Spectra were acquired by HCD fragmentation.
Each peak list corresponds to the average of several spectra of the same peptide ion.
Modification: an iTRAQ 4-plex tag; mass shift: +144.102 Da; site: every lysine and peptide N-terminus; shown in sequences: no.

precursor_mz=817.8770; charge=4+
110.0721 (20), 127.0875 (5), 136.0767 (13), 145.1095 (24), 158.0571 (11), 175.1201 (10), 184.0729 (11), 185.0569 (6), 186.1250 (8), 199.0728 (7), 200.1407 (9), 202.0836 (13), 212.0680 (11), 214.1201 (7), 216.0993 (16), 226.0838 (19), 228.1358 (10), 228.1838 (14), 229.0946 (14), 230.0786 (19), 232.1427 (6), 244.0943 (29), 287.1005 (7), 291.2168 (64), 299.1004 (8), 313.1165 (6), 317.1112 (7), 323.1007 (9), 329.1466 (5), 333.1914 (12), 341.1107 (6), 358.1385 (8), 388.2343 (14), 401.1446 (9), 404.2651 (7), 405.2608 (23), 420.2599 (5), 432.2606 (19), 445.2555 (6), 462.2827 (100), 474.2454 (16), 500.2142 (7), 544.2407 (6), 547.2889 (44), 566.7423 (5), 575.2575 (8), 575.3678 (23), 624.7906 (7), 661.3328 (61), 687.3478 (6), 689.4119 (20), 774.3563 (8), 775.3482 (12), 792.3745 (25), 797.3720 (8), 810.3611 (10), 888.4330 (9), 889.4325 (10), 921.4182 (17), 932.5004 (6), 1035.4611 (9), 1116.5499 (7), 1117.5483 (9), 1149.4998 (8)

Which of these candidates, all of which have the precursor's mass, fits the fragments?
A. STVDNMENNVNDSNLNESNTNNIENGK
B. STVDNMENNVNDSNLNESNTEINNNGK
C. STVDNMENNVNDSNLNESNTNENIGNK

C - STVDNMENNVNDSNLNESNTNENIGNK.

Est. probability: 0.99
Fragment annotation:
ion	m/z
y1	291.22
y2	405.26
y3	462.28
y4	575.37
y5	689.41
y7	932.50
b1	232.14
b2	333.19
b3	432.26
b4	547.29
b5	661.33
b6	792.37
b7	921.42
b8	1035.46
b9	1149.50
y2-NH3	388.23
y3-NH3	445.26
b6-H2O	774.36
b6-NH3	775.35
a3	404.27
SN-H2O internal	184.07
NV-CO internal	186.13
NL-CO internal	200.14
SN internal	202.08
NV internal	214.12
NT internal	216.10
EN-H2O internal	226.08
NL internal	228.14
NN internal	229.09
DN internal	230.08
EN internal	244.09
NDS-H2O internal	299.10
NDS internal	317.11
VDN internal	329.15
ENN internal	358.14
whole tag	145.11